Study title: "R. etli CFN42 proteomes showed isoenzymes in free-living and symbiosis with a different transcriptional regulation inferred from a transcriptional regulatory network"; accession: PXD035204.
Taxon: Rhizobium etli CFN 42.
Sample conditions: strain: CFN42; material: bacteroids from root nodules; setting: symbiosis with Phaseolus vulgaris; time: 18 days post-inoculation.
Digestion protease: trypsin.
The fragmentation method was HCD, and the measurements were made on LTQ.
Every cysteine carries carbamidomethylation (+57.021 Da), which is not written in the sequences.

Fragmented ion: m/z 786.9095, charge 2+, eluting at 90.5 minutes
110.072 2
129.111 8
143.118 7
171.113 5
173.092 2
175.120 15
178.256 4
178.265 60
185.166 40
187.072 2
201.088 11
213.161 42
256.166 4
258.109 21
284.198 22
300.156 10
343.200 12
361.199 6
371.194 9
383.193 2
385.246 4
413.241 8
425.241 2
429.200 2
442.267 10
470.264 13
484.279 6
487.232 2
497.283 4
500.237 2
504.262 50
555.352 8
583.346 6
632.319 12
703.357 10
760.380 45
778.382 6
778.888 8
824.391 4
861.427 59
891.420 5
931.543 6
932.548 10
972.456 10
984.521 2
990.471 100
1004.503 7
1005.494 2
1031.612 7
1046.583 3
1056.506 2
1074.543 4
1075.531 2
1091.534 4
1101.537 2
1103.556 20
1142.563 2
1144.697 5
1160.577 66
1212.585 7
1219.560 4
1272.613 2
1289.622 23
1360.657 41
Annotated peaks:
  990.471 y9
  1160.577 y11
  861.427 y8
  504.262 y4
  760.380 y7
  213.161 b2
  1360.657 y13
  185.166 a2
  1289.622 y12
  284.198 b3
  258.109 internal-AEG
  1103.556 y10
  175.120 y1
  470.264 b5
  632.319 y5
  201.088 internal-AE
  972.456 y9-H2O
  442.267 a5
  300.156 internal-VAE
  703.357 y6
  371.194 internal-AEGI
  413.241 b4
  555.352 a6
  143.118 internal-VA-CO
  583.346 b6
  171.113 internal-VA
  385.246 a4
  1142.563 y11-H2O
  187.072 internal-EG
  487.232 y4-NH3
  173.092 internal-AE-CO
  429.200 internal-EGIE
Ranking:
1. LVAEGIETGAQPTMR, 0.99
Modifications: none
Mass error: +4.3 ppm
Explained intensity: 77%
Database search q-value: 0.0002
Source protein: Probable aromatic amino acid degradation protein, fumarylacetoacetate hydrolase family (RHE_CH01747, Q2K9E4)
Location: 51-65
Species: Rhizobium etli
Stretches of unproven order: L1-V2, P12-M14